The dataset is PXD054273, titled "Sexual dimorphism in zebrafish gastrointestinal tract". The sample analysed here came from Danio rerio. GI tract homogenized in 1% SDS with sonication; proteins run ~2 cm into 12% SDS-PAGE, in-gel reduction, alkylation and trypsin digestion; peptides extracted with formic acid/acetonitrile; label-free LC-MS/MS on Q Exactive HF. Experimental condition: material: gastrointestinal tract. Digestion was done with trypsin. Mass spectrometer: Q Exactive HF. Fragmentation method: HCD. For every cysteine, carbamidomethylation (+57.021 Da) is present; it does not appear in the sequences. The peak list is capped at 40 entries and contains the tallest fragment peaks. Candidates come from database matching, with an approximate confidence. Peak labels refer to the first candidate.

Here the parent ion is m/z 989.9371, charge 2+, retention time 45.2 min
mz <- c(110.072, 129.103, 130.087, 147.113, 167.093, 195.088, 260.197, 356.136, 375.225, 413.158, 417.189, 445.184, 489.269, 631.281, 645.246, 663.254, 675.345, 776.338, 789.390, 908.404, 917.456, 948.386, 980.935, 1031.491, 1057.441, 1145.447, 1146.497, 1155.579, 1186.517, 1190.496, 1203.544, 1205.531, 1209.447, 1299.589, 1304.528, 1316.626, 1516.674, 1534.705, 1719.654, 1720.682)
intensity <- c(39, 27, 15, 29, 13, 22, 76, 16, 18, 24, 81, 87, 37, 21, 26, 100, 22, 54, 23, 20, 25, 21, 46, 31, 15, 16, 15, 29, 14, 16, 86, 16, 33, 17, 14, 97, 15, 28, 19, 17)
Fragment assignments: y(1) (147.113), y(2) (260.197), y(3) (375.225), y(4) (489.269), y(5) (675.345), y(6) (789.390), y(8) (917.456), y(9) (1031.491), y(11) (1203.544), y(12) (1316.626), y(13) (1534.705), y(16)++ (908.404), b(4) (445.184), b(5) (663.254), b(6) (776.338), b(8) (948.386), b(11) (1190.496), b(12) (1304.528), y(1)-H2O (129.103), y(1)-NH3 (130.087), y(11)-NH3 (1186.517), y(12)-NH3 (1299.589), y(13)-H2O (1516.674), b(5)-H2O (645.246), a(4) (417.189), prec-H2O++ (980.935), GH-CO internal (167.093), GH internal (195.088), HW(diox) internal (356.136), GHW(diox) internal (413.158), immonium H (110.072)
Top hit: YSGHW(diox)LGDNGANWNDIK [strong]
Elemental formula: C87H119N25O29; Mass error: -0.5 ppm; Bond coverage: 12 of 16; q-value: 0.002; Protein's organism: Danio rerio